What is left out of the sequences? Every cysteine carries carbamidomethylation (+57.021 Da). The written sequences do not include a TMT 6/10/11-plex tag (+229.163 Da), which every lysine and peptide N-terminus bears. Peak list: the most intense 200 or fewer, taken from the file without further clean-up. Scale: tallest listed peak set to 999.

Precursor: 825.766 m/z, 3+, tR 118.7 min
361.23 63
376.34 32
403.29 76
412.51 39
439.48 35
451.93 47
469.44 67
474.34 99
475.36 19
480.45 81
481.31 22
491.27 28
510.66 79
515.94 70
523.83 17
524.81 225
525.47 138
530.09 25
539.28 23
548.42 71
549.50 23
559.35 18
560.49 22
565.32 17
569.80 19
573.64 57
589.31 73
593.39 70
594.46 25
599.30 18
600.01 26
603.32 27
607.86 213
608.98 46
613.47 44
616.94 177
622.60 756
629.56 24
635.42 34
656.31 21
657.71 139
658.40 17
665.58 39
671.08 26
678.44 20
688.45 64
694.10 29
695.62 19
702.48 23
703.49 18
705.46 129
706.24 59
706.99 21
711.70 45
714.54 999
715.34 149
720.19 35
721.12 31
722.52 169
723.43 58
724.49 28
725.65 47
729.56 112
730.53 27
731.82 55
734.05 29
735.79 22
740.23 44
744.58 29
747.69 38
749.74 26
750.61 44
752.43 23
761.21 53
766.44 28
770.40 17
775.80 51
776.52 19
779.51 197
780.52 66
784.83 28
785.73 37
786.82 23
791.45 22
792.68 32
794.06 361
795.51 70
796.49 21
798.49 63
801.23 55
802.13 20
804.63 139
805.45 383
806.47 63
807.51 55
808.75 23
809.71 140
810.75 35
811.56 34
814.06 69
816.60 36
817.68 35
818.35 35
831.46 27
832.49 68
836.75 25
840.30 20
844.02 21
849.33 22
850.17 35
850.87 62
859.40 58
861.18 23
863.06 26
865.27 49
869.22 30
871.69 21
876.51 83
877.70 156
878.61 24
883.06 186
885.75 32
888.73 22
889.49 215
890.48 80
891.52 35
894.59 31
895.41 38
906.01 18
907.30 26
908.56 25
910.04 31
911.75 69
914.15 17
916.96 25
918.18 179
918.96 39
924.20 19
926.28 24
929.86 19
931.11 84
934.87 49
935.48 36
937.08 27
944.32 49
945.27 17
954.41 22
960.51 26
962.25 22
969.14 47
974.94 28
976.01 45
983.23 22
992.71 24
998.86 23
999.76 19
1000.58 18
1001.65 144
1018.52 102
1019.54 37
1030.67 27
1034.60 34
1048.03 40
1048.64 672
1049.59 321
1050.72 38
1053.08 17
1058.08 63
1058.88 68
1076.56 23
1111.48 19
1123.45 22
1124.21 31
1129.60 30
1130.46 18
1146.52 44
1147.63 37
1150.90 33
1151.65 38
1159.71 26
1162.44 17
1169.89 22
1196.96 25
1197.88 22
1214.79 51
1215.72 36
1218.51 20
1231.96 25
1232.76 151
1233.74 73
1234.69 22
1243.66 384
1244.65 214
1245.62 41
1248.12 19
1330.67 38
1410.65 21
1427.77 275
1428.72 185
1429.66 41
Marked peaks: y2 at 361.23, y3 at 474.34, y3 isotope at 475.36, b2 at 480.45, b2 isotope at 481.31, b7++ at 524.81, b3 at 593.39, b3 isotope at 594.46, b9++ at 616.94, y11++ at 622.60, y5 at 688.45, y13-H2O++ or b4-NH3 at 705.46, y13++ at 714.54, b4 at 722.52, b4 isotope at 723.43, b11++ at 729.56, b12++ at 794.06, b5-H2O at 805.45, b5-H2O isotope at 806.47, y7 at 832.49, y16++ at 877.70, y8 at 889.49, y8 isotope at 890.48, b17++ at 1001.65, y9 at 1018.52, y9 isotope at 1019.54, b7 at 1048.64, b7 isotope at 1049.59, b9 at 1232.76, b9 isotope at 1233.74, y11 at 1243.66, y11 isotope at 1244.65, y12 at 1330.67, y13 at 1427.77, y13 isotope at 1428.72
Suggested sequence: LHLETPQPSPQEGGSVDIWR [0.99]
Modifications: only the fixed ones
Molecular formula: C107[13C]4H172N29[15N]O34
Theoretical neutral mass: 2474.2757 Da
Intensity explained: 51%
Source protein: Cdc42 effector protein 2 (CDC42EP2, O14613)
Position in protein: 133-152
Protein's organism: Homo sapiens
Observed mass: 2474.276 Da
Order taken from the database: L1-H2, T5-Q7, P10-Q11, G14-S15, V16-D17, W19-R20

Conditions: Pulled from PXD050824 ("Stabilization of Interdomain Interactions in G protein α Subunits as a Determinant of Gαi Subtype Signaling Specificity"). Sample: Homo sapiens. On-bead tryptic digestion of proximity-labeled proteins, TMT 11-plex labeling, high-pH reversed-phase fractionation into eight fractions; nanoLC C18 50 cm, Orbitrap Fusion with multinotch SPS-MS3 quantitation. Cleavage enzyme: trypsin. The measurements used Orbitrap Fusion as the mass spectrometer and CID for fragmentation. Fragment m/z values are accurate only to about 0.5.